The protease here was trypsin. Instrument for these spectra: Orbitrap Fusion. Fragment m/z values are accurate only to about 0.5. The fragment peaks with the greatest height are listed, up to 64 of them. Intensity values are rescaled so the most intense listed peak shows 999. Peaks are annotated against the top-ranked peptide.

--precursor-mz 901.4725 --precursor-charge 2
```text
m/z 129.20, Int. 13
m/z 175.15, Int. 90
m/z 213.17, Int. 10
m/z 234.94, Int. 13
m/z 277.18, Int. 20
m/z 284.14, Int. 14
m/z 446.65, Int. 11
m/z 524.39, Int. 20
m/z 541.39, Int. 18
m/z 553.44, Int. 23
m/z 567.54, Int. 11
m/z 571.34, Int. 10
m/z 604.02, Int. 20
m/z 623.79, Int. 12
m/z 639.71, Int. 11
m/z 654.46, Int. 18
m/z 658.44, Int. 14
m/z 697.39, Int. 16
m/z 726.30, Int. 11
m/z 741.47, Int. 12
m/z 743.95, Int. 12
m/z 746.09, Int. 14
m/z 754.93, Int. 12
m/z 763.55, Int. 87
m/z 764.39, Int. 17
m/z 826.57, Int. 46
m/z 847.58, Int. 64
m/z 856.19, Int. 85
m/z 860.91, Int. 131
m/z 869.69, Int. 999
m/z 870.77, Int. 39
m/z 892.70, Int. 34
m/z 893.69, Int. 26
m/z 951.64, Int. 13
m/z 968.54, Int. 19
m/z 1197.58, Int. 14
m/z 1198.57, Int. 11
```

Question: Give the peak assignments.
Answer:
  175.15 y1
  763.55 y14²⁺
  892.70 precursor-H2O²⁺

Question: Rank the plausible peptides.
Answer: M[Oxidation]EAFTTHTGIGVPLRR
Certainty: 99%

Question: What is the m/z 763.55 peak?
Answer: The ion y14²⁺ gives the peak at m/z 763.55; it corresponds to the last 14 residues (AFTTHTGIGVPLRR), charge 2+.

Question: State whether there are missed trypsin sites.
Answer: The peptide has 1, after R15.